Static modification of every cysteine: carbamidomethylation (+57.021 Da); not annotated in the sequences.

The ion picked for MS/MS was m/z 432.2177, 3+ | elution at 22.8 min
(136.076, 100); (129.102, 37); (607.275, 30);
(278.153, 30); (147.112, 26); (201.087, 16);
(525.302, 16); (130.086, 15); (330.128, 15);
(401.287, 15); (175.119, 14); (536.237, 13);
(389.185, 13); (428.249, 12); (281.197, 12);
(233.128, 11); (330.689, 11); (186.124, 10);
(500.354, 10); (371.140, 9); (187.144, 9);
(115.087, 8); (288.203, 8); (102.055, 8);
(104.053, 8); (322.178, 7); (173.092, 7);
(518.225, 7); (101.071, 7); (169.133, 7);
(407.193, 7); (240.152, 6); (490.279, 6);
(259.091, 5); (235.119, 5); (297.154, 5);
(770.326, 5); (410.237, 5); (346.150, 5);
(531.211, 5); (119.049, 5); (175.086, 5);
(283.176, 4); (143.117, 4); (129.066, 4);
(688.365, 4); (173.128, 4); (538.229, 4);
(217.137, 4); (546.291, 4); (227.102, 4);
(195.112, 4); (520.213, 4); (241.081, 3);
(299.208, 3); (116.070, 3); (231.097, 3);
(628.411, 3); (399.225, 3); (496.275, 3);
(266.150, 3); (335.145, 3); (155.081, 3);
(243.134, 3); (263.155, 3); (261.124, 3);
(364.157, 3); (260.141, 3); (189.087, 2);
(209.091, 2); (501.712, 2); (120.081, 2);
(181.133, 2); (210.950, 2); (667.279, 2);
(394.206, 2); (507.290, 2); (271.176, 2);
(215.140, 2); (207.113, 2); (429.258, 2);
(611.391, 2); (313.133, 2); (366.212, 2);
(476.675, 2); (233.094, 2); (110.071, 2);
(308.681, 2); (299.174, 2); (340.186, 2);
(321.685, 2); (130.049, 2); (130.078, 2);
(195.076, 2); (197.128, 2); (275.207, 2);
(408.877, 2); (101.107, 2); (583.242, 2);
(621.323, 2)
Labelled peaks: imm Y 136.08, y(1)-18 129.10, y(5) 607.28, y(2) 278.15, y(1) 147.11, int(AE) 201.09, b(5) 525.30, y(1)-17 130.09, int(AEE) 330.13, y(4) 536.24, y(3)-18 389.19, b(4) 428.25, b(3)-18 281.20, b(2) 186.12, imm E 102.06, imm M 104.05, int(LEP-18) 322.18, int(AE-28) 173.09, y(4)-18 518.23, y(3) 407.19, int(EE) 259.09, b(4)-18 410.24, b(6) 688.37, int(EP) 227.10, int(EE-18) 241.08, b(3) 299.21, int(EE-28) 231.10, int(LE) 243.13, b(5)^2 263.16, y(2)-17 261.12, y(2)-18 260.14, int(EP-18) 209.09, b(5)-18 507.29, int(LE-28) 215.14, int(LEP) 340.19, imm K 101.11
Proposed peptide: GKLEPYAEEMK - firm
Modifications: none
Error: +2.9 ppm
Bond coverage: 9 of 10
Neutral mass: 1293.631 Da
Order not fixed by the main ion series: G1-K2

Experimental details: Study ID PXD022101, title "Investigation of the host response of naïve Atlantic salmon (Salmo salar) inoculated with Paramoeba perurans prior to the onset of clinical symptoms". Sample organism: Salmo salar. Sample details: material: blood serum. The proteins were cleaved with trypsin. Acquisition details: instrument Q Exactive, fragmentation HCD.